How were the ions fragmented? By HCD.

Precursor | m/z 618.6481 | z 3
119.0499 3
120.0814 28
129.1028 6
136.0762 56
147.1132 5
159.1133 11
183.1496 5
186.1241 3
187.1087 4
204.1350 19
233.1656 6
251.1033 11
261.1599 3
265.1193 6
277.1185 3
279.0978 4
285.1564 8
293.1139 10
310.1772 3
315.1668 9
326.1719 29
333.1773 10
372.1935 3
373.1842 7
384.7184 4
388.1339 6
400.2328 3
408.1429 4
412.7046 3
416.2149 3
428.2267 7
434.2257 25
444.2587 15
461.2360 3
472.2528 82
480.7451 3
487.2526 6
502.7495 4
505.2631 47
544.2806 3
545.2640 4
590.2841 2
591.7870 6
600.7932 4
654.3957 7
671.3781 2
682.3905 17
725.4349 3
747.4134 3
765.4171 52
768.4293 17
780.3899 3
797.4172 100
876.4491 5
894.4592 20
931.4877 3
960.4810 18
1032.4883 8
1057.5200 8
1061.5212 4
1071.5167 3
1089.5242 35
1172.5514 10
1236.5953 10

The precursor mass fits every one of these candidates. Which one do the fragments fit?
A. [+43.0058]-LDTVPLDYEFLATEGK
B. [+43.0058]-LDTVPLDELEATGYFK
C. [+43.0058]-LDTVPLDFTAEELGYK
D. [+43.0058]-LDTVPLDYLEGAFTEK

A ([+43.0058]-LDTVPLDYEFLATEGK).

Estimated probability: 0.99
Fragment assignments: 136.08: Imm-Y, 765.42: y(7), 505.26: y(5), 1089.52: b(9), 326.17: int PLD, 120.08: Imm-F, 434.23: y(4), 894.46: y(8), 204.14: y(2), 960.48: b(8), 251.10: int DY-CO, 293.11: int YE, 333.18: y(3), 1172.55: y(10), 1236.60: b(10), 315.17: y(3)-H2O, 1057.52: y(9), 487.25: y(5)-H2O, 265.12: int YE-CO, 129.10: a(1), 233.17: int FL-CO, 147.11: y(1), 876.45: y(8)-H2O, 1061.52: a(9), 279.10: int DY, 187.11: y(2)-NH3, 408.14: int DYE, 261.16: int FL, 186.12: y(2)-H2O, 416.21: y(4)-H2O, 747.41: y(7)-H2O, 277.12: int EF